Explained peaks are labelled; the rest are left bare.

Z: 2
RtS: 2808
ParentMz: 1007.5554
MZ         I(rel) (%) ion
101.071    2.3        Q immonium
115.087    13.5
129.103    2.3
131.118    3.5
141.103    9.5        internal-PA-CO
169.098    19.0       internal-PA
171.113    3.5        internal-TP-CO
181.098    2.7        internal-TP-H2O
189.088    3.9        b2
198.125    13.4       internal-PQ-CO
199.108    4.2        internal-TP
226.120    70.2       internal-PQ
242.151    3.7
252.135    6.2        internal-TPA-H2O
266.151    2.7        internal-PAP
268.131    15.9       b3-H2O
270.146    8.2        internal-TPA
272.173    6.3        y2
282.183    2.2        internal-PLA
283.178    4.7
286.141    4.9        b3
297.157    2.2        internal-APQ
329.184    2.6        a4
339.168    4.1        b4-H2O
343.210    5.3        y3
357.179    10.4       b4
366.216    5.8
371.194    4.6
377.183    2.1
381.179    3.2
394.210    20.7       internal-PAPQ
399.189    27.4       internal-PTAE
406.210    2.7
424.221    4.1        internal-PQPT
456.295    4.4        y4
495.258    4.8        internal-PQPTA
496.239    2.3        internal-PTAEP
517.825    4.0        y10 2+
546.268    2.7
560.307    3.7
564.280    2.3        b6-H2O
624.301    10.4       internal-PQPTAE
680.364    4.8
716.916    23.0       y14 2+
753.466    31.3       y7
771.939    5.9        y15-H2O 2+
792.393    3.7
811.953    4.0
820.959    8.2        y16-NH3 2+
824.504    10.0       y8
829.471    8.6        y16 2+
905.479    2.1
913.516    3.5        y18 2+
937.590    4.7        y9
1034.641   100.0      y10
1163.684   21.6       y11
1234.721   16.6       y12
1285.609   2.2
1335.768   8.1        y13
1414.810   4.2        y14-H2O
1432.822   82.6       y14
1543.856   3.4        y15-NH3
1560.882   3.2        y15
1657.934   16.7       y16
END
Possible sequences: {"STPAPQPTAEPLAPTVLAPR": "99%"}
Modifications: none
Calculated mass: 2013.0895 Da
Precursor mass error: +3.4 ppm
Explained intensity: 90%
Bond coverage: 15 of 19
Source protein: Synaptopodin 2-like protein (SYNPO2L, Q9H987)
Location: 891-910
Protein's organism: Homo sapiens
Neutral mass: 2013.096 Da

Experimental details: Sample organism: Homo sapiens. Experimental condition: clinical group: histologically normal; time: adult; material: heart; extract: basic reversed-phase peptide fractionation; method: basic reversed-phase fractionation, LTQ Orbitrap Velos; fraction: 13. For these spectra the fragmentation method was HCD.